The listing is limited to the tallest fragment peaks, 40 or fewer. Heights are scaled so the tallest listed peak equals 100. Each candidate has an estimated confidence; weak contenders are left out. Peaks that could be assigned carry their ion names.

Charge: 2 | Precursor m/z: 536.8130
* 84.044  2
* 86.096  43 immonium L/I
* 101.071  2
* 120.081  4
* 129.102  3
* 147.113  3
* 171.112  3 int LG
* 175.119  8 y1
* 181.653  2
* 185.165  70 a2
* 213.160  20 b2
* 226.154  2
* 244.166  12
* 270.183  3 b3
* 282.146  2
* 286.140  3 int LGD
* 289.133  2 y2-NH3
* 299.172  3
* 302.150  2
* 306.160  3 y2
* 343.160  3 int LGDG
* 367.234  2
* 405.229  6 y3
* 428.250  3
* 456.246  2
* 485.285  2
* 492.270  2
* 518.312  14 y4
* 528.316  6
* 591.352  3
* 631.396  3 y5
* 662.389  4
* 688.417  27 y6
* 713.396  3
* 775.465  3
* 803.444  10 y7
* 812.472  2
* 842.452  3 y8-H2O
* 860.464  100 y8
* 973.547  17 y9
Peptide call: VLGDGLLVMR - 99%
Molecular formula: C47H85N13O13S | Precursor error: +0.4 ppm | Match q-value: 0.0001 | Residues the ladder does not order: none

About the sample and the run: Sample source (organism): Arabidopsis thaliana. Sample details: material: seedlings; time: 1 week old; genotype: wild type; treatment: GFP-Trap pull-down; extract: GFP-Trap immunoprecipitate, on-bead digest. Digestion of the proteins employed trypsin. Fragmentation: HCD; instrument: Orbitrap Eclipse.